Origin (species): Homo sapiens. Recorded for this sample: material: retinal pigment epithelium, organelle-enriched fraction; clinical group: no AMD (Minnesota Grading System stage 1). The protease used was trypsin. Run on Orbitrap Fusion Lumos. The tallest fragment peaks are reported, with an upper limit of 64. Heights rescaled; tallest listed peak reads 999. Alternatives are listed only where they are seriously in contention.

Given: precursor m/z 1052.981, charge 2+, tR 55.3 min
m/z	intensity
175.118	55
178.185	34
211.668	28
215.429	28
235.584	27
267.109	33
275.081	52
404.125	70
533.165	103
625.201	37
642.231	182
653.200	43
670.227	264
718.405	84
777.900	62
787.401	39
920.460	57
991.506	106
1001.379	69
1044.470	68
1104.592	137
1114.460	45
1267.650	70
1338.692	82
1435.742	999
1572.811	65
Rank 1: C[+57.0215]NEEHPAYLASDEITTVR
How sure: almost certain
Chemical formula: C88H137N25O33S
Theoretical neutral mass: 2103.9531 Da
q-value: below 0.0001
Species: Homo sapiens
Measured neutral mass: 2103.947 Da
Interpreted peaks:
1435.742 → y13
670.227 → b5
642.231 → a5
1104.592 → y10
991.506 → y9
533.165 → b4
718.405 → y6
1338.692 → y12
1267.650 → y11
404.125 → b3
1001.379 → b8
1044.470 → precursor-NH3 2+
1572.811 → y14
777.900 → y14-H2O 2+
920.460 → y8
175.118 → y1
275.081 → b2
1114.460 → b9
653.200 → b5-NH3
267.109 → EH internal